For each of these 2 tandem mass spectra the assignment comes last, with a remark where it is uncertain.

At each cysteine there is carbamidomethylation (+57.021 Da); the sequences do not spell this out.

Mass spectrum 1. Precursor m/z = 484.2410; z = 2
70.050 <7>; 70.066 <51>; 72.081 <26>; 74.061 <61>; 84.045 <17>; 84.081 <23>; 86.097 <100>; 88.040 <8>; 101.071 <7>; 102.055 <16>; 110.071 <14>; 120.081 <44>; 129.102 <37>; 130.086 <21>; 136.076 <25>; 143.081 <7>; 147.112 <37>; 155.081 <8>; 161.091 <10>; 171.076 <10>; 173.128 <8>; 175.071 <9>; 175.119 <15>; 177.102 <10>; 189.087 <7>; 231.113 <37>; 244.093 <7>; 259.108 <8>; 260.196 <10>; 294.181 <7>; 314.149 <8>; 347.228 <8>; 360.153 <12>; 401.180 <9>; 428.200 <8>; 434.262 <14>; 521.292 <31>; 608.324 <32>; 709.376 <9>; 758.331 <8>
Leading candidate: [Gln->pyro-Glu]-QFTSSSSIK, probability 99%
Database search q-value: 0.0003 | Residues whose order the peaks leave open: Q1-F2
Fragment matches:
  74.061 imm T
  84.045 a1
  84.081 imm K-NH3
  86.097 imm L/I
  101.071 imm Q
  120.081 imm F
  129.102 y1-H2O
  130.086 y1-NH3
  147.112 y1
  161.091 int TS-CO
  171.076 int TS-H2O
  175.071 int SS
  189.087 int TS
  231.113 a2
  259.108 b2
  260.196 y2
  347.228 y3
  360.153 b3
  434.262 y4
  521.292 y5
  608.324 y6
  709.376 y7

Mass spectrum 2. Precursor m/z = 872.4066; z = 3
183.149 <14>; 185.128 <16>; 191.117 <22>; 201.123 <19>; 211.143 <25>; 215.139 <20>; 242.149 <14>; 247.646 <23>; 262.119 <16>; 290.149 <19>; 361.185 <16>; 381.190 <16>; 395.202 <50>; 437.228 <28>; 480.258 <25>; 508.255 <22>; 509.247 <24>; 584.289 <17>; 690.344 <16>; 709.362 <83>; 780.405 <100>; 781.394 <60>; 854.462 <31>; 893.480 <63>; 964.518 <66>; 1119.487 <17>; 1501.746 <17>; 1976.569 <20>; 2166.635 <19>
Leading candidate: GFGFVTMTNYDEAAM[Oxidation]AIASLNGYR, probability 55%; GFGFVTM[Oxidation]TNYDEAAMAIASLNGYR, probability 30%
Fragment matches for the first candidate:
  185.128 int AI
  201.123 int VT
  262.119 b3
  395.202 y3
  480.258 a5
  508.255 b5
  509.247 y4
  709.362 y6
  780.405 y7
  893.480 y8
  964.518 y9

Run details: The sample is from Homo sapiens. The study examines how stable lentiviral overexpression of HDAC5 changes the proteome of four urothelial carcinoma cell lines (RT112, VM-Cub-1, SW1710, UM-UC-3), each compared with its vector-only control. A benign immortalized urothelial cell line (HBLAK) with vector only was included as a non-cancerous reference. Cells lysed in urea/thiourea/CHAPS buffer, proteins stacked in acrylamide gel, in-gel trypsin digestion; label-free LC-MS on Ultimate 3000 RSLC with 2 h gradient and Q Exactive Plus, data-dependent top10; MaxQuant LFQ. Digested with trypsin. The spectra were recorded with HCD fragmentation.